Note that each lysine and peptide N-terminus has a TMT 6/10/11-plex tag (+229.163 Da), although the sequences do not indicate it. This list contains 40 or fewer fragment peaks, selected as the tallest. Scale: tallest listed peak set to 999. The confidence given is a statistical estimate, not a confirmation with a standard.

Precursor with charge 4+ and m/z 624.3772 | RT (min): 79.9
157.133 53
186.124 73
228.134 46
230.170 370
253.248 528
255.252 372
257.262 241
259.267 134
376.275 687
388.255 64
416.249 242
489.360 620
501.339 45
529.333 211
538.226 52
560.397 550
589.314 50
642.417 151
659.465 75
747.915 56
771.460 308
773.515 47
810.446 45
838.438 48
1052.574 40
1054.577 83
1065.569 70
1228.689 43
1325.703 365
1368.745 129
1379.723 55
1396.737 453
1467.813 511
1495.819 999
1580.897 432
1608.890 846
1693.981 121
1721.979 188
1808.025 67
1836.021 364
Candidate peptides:
- WILEPADRDAVLINVAIK (prob. 0.99)
Modifications: only the fixed ones
Calculated mass: 2493.4725 Da
Precursor mass error: +2.9 ppm
Matched intensity: 82%
Bond coverage: 14 of 17
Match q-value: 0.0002
Protein's organism: Pisum sativum
Observed mass: 2493.480 Da
Order taken from the database: P5-D7, R8-D9
Fragment annotation:
- 228.134: internal IN
- 230.170: intact tag
- 376.275: y1
- 388.255: a1
- 416.249: b1
- 489.360: y2
- 501.339: a2
- 529.333: b2
- 560.397: y3
- 642.417: b3
- 659.465: y4
- 771.460: b4
- 773.515: y5
- 1054.577: b7
- 1325.703: b9
- 1368.745: a10
- 1379.723: b10-NH3
- 1396.737: b10
- 1467.813: a11
- 1495.819: b11
- 1580.897: a12
- 1608.890: b12
- 1693.981: a13
- 1721.979: b13
- 1808.025: a14
- 1836.021: b14

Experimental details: Sample: Lathyrus oleraceus subsp. oleraceus. The sample: material: seed protein isolate. The digest was prepared with trypsin. Instrument of acquisition: Q Exactive.